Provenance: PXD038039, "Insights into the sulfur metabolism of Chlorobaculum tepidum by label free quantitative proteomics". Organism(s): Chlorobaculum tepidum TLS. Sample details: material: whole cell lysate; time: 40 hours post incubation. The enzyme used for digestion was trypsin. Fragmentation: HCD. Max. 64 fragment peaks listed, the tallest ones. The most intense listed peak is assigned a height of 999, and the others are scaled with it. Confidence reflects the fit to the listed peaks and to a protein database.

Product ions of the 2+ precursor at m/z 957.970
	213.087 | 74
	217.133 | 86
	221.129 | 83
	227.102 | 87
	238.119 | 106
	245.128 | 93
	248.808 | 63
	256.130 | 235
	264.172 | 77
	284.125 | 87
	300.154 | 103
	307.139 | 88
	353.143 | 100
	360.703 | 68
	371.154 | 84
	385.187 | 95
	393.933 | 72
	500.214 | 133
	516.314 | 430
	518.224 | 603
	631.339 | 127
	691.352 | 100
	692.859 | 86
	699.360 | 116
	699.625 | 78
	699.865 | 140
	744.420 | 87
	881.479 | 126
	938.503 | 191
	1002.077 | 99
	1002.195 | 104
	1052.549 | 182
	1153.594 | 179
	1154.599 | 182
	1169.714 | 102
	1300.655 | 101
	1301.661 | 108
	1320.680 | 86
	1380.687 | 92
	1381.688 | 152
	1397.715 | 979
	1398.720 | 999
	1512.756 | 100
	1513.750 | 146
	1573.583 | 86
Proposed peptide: PGTFDPFTNGHLDVLER
Est. probability: 99%
Intensity explained: 78% | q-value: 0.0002 | Source protein: Phosphopantetheine adenylyltransferase (coaD, Q8KDS9) | Location: 8-24 | Observed mass: 1913.925 Da | Specificity: one end was not made by the enzyme | Residues the ladder does not order: P1-T3, V14-R17
Peak annotations:
	213.087 | 74 int(DP)
	217.133 | 86 int(PF-CO)
	221.129 | 83 ?
	227.102 | 87 ?
	238.119 | 106 b3-H2O
	245.128 | 93 int(PF)
	248.808 | 63 ?
	256.130 | 235 b3
	264.172 | 77 ?
	284.125 | 87 ?
	300.154 | 103 ?
	307.139 | 88 ?
	353.143 | 100 ?
	360.703 | 68 ?
	371.154 | 84 ?
	385.187 | 95 b4-H2O
	393.933 | 72 ?
	500.214 | 133 b5-H2O
	516.314 | 430 y4
	518.224 | 603 b5
	631.339 | 127 y5
	691.352 | 100 ?
	692.859 | 86 ?
	699.360 | 116 y12++
	699.625 | 78 ?
	699.865 | 140 y12++ iso1
	744.420 | 87 y6
	881.479 | 126 y7
	938.503 | 191 y8
	1002.077 | 99 ?
	1002.195 | 104 ?
	1052.549 | 182 y9
	1153.594 | 179 y10
	1154.599 | 182 y10 iso1
	1169.714 | 102 ?
	1300.655 | 101 y11
	1301.661 | 108 y11 iso1
	1320.680 | 86 ?
	1380.687 | 92 y12-NH3
	1381.688 | 152 y12-NH3 iso1
	1397.715 | 979 y12
	1398.720 | 999 y12 iso1
	1512.756 | 100 y13
	1513.750 | 146 y13 iso1
	1573.583 | 86 ?